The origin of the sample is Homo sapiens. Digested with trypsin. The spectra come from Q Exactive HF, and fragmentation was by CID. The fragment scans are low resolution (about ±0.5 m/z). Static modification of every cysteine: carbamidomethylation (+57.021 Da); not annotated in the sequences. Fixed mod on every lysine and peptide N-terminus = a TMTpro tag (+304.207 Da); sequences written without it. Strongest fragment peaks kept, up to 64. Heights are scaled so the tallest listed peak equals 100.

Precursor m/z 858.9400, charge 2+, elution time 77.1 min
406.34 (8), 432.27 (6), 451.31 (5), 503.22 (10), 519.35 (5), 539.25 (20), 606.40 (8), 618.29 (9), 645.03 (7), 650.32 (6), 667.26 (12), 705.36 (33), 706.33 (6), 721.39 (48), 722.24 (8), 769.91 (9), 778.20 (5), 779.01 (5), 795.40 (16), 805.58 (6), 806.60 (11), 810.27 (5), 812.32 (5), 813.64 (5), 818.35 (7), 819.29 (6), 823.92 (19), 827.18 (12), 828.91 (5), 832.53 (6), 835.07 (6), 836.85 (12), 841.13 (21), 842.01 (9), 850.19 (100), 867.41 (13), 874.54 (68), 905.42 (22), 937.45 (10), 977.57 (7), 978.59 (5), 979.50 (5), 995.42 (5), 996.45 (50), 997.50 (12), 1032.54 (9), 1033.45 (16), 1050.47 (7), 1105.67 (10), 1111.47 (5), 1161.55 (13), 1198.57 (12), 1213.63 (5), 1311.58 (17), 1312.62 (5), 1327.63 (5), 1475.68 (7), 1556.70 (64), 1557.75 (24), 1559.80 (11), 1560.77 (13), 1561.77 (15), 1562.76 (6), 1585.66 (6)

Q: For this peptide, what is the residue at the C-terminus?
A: R, arginine.

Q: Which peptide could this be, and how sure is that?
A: TLSDESIYNSQR [almost certain, 99%]

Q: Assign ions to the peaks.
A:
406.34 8 b1+
432.27 6 ?
451.31 5 ?
503.22 10 ?
519.35 5 b2+
539.25 20 ?
606.40 8 b3+
618.29 9 ?
645.03 7 ?
650.32 6 y5-NH3+
667.26 12 y5+
705.36 33 ?
706.33 6 ?
721.39 48 b4+
722.24 8 b4+ 13C
769.91 9 ?
778.20 5 ?
779.01 5 ?
795.40 16 ?
805.58 6 ?
806.60 11 ?
810.27 5 ?
812.32 5 ?
813.64 5 ?
818.35 7 ?
819.29 6 ?
823.92 19 ?
827.18 12 ?
828.91 5 ?
832.53 6 b5-H2O+
835.07 6 ?
836.85 12 ?
841.13 21 ?
842.01 9 ?
850.19 100 parent-H2O++
867.41 13 y7+
874.54 68 ?
905.42 22 ?
937.45 10 b6+
977.57 7 ?
978.59 5 ?
979.50 5 y8-NH3+
995.42 5 ?
996.45 50 y8+
997.50 12 y8+ 13C
1032.54 9 b7-H2O+
1033.45 16 ?
1050.47 7 b7+
1105.67 10 ?
1111.47 5 y9+
1161.55 13 ?
1198.57 12 y10+
1213.63 5 b8+
1311.58 17 y11+
1312.62 5 y11+ 13C
1327.63 5 b9+
1475.68 7 ?
1556.70 64 ?
1557.75 24 ?
1559.80 11 ?
1560.77 13 ?
1561.77 15 ?
1562.76 6 ?
1585.66 6 ?

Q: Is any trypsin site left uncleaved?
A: None were missed.

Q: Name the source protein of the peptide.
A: Signal-induced proliferation-associated 1-like protein 1 (SIPA1L1, O43166), residues 1583 to 1594.